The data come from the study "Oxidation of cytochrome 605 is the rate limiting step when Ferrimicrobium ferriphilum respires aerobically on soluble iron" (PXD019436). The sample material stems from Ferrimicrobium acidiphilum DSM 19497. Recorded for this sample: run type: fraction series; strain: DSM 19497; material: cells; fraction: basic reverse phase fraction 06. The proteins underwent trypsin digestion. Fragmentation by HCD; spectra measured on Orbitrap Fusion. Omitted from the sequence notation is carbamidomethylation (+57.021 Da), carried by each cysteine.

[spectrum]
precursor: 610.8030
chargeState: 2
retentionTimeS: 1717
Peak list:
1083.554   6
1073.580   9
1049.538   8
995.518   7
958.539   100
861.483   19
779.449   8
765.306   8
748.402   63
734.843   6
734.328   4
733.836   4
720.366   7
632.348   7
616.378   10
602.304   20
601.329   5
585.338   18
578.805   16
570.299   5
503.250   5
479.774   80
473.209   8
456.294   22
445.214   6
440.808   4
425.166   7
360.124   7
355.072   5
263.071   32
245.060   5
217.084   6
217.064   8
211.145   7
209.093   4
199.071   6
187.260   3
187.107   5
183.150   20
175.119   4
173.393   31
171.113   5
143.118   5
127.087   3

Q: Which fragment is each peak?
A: 175.119 is y1; 183.150 is internal PI-CO; 199.071 is b2-CH4SO; 211.145 is internal PI; 245.060 is b2-H2O; 263.071 is b2; 360.124 is b3; 445.214 is a4; 456.294 is y4; 473.209 is b4; 479.774 is y8²⁺; 503.250 is internal PIYE; 578.805 is p-CH4SO²⁺; 585.338 is y5; 748.402 is y6; 861.483 is y7; 958.539 is y8

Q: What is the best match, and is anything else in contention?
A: M(ox)DPIYEPIAR, 0.99

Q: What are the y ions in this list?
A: y1, y4, y5, y6, y7 and y8.